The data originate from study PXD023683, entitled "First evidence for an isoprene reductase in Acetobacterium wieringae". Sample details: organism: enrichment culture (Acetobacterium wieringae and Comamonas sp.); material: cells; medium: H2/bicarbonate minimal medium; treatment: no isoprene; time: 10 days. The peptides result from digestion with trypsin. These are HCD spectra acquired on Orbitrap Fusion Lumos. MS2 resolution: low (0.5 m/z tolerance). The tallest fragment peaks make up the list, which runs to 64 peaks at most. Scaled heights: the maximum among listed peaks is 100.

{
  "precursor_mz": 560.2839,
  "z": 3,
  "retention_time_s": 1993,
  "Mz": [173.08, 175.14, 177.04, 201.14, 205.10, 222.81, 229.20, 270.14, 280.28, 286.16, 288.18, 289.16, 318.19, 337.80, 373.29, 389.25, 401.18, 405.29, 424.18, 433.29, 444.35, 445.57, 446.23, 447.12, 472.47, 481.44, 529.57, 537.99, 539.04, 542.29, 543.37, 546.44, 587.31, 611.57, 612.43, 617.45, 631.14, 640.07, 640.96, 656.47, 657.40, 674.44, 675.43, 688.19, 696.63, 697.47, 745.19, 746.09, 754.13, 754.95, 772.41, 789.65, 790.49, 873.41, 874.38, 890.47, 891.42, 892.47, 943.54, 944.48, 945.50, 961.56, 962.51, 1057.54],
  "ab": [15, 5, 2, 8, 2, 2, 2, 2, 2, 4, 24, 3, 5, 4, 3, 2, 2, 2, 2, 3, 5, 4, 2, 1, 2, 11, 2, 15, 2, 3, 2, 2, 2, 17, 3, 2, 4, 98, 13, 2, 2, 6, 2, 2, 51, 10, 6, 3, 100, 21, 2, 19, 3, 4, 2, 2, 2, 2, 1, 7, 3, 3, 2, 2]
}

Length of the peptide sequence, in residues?
15 residues long.

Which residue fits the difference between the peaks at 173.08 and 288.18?
Gap of 115.10 observed, consistent with residue mass 115.03 for aspartate (D).

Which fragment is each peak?
175.14 y1 +R; 444.35 y3 +IR; 222.81 y3(2+); 674.44 y5 +DD; 337.80 y5(2+); 961.56 y8 +ATD; 481.44 y8(2+); 537.99 y9(2+) +L; 611.57 y10(2+) +F; 640.07 y11(2+) +G; 696.63 y12(2+) +I; 754.13 y13(2+) +D; 789.65 y14(2+) +A; 173.08 b2 +TA; 288.18 b3 +D; 201.14 b4(2+) +I; 542.29 y4-NH3; 657.40 y5-NH3; 772.41 y6-NH3; 873.41 y7-NH3; 944.48 y8-NH3; 1057.54 y9-NH3; 270.14 b3-H2O; 373.29 a4; 675.43 y5 M+1; 874.38 y7-NH3 M+1; 945.50 y8-NH3 M+1; 962.51 y8 M+1

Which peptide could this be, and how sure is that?
TADIGFLATDDDIRR
Est. probability: 0.99